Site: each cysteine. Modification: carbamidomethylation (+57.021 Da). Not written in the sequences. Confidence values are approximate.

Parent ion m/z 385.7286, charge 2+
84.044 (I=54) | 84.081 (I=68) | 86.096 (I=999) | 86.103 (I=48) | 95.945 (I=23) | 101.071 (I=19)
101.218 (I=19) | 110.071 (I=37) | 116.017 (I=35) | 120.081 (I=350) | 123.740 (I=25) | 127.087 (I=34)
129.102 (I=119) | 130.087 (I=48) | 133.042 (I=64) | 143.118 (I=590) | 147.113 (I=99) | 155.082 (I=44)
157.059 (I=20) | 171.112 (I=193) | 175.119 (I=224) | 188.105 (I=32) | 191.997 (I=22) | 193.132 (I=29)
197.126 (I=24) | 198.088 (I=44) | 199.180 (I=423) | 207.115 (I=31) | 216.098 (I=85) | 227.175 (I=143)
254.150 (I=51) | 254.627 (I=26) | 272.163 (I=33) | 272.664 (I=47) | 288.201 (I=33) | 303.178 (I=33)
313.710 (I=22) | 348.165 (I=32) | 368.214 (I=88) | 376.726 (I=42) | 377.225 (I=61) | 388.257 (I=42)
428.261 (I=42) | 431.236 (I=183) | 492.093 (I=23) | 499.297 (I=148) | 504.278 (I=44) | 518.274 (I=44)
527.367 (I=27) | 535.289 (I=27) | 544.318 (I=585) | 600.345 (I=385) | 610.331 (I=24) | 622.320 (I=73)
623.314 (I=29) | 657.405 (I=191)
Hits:
  GLTNPIR [70%]
What each peak is:
84.044 (I=54) (?) | 84.081 (I=68) (?) | 86.096 (I=999) (immonium L/I) | 86.103 (I=48) (?) | 95.945 (I=23) (?) | 101.071 (I=19) (?)
101.218 (I=19) (?) | 110.071 (I=37) (?) | 116.017 (I=35) (?) | 120.081 (I=350) (?) | 123.740 (I=25) (?) | 127.087 (I=34) (?)
129.102 (I=119) (?) | 130.087 (I=48) (?) | 133.042 (I=64) (?) | 143.118 (I=590) (a2) | 147.113 (I=99) (?) | 155.082 (I=44) (?)
157.059 (I=20) (?) | 171.112 (I=193) (b2) | 175.119 (I=224) (y1) | 188.105 (I=32) (?) | 191.997 (I=22) (?) | 193.132 (I=29) (?)
197.126 (I=24) (?) | 198.088 (I=44) (internal TN-H2O) | 199.180 (I=423) (?) | 207.115 (I=31) (?) | 216.098 (I=85) (internal TN) | 227.175 (I=143) (?)
254.150 (I=51) (b3-H2O) | 254.627 (I=26) (?) | 272.163 (I=33) (b3) | 272.664 (I=47) (?) | 288.201 (I=33) (y2) | 303.178 (I=33) (?)
313.710 (I=22) (?) | 348.165 (I=32) (?) | 368.214 (I=88) (?) | 376.726 (I=42) (precursor-H2O++) | 377.225 (I=61) (?) | 388.257 (I=42) (?)
428.261 (I=42) (?) | 431.236 (I=183) (?) | 492.093 (I=23) (?) | 499.297 (I=148) (y4) | 504.278 (I=44) (?) | 518.274 (I=44) (?)
527.367 (I=27) (?) | 535.289 (I=27) (?) | 544.318 (I=585) (?) | 600.345 (I=385) (y5) | 610.331 (I=24) (?) | 622.320 (I=73) (?)
623.314 (I=29) (?) | 657.405 (I=191) (?)

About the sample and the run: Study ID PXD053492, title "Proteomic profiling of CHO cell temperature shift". The sample derives from Cricetulus griseus. Sample conditions: strain: CHO-K1 (monoclonal antibody producing); material: cells; medium: SFM-II; treatment: 37 °C (no shift). Digest: trypsin. The measurements used Orbitrap Eclipse as the mass spectrometer and HCD for fragmentation.